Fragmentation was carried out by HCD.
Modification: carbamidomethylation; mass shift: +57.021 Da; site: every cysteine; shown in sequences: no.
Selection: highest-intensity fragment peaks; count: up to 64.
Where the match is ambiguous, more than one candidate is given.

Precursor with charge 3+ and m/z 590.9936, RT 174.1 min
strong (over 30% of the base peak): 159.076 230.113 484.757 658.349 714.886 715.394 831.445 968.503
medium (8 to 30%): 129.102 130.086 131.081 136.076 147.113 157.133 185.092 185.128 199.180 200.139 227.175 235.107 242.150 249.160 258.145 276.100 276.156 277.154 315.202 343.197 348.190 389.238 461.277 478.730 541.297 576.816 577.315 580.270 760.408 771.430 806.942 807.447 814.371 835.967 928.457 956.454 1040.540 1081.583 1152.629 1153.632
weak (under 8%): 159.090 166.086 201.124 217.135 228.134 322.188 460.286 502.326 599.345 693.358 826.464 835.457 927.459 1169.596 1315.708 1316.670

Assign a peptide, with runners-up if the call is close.
TGALIYAIHAEEILEK
Confidence: very high

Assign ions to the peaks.
129.102,y1-H2O
130.086,y1-NH3
131.081,a2
136.076,imm. Y
147.113,y1
157.133,internal-AL-CO
159.076,b2
185.128,internal-AL
199.180,internal-LI-CO
227.175,internal-LI
230.113,b3
235.107,internal-YA
242.150,internal-GAL
249.160,internal-IY-CO
258.145,y2-H2O
276.156,y2
277.154,internal-IY
315.202,a4
322.188,internal-AIH
343.197,b4
348.190,internal-IYA
389.238,y3
461.277,internal-ALIY
484.757,y8++
502.326,y4
541.297,y9++
576.816,y10++
577.315,y10++ M+1
658.349,y11++
714.886,y12++
715.394,y12++ M+1
760.408,y6
771.430,y13++
806.942,y14++
807.447,y14++ M+1
826.464,y15-H2O++
831.445,y7
835.457,y15++
968.503,y8
1081.583,y9
1152.629,y10
1153.632,y10 M+1